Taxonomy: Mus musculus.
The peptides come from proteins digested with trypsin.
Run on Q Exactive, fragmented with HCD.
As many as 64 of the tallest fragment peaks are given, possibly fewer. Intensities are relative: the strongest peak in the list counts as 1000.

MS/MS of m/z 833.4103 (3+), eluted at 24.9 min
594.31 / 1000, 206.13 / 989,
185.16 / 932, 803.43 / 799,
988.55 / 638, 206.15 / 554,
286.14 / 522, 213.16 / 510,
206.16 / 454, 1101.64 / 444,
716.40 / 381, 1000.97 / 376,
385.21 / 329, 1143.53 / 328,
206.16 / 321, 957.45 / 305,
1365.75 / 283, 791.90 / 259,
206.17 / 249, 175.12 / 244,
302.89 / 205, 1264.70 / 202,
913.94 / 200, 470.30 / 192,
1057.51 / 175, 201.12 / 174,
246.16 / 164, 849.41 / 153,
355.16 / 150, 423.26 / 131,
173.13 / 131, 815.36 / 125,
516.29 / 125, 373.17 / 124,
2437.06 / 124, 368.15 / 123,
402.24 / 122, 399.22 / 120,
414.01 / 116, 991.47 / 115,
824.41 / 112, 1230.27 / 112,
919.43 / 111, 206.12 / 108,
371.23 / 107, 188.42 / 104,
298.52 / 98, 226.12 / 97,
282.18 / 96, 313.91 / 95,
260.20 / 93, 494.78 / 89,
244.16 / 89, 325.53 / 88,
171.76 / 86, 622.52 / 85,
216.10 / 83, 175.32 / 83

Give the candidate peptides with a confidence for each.
VLGDLSSEDGC(cam)TYLK(cam)SSINGVAR
How sure: 0.90
Other contenders: nothing close

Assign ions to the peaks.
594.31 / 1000 unassigned, 206.13 / 989 unassigned,
185.16 / 932 a2, 803.43 / 799 y8,
988.55 / 638 y9, 206.15 / 554 unassigned,
286.14 / 522 int. LGD, 213.16 / 510 b2,
206.16 / 454 unassigned, 1101.64 / 444 y10,
716.40 / 381 y7, 1000.97 / 376 y18++,
385.21 / 329 b4, 1143.53 / 328 y21++,
206.16 / 321 unassigned, 957.45 / 305 y17++,
1365.75 / 283 y12, 791.90 / 259 y14++,
206.17 / 249 unassigned, 175.12 / 244 y1,
302.89 / 205 unassigned, 1264.70 / 202 y11,
913.94 / 200 y16++, 470.30 / 192 unassigned,
1057.51 / 175 y19++, 201.12 / 174 int. LS,
246.16 / 164 y2, 849.41 / 153 y15++,
355.16 / 150 unassigned, 423.26 / 131 unassigned,
173.13 / 131 int. LS-CO, 815.36 / 125 unassigned,
516.29 / 125 y5, 373.17 / 124 int. GDLS,
2437.06 / 124 unassigned, 368.15 / 123 unassigned,
402.24 / 122 y4, 399.22 / 120 int. LGDL,
414.01 / 116 unassigned, 991.47 / 115 unassigned,
824.41 / 112 unassigned, 1230.27 / 112 unassigned,
919.43 / 111 unassigned, 206.12 / 108 unassigned,
371.23 / 107 unassigned, 188.42 / 104 unassigned,
298.52 / 98 unassigned, 226.12 / 97 unassigned,
282.18 / 96 unassigned, 313.91 / 95 unassigned,
260.20 / 93 unassigned, 494.78 / 89 y9++,
244.16 / 89 unassigned, 325.53 / 88 unassigned,
171.76 / 86 unassigned, 622.52 / 85 unassigned,
216.10 / 83 unassigned, 175.32 / 83 unassigned

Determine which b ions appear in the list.
b2 and b4.

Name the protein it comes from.
Methylcrotonoyl-CoA carboxylase subunit alpha, mitochondrial (Mccc1, Q99MR8), residues 581 to 603.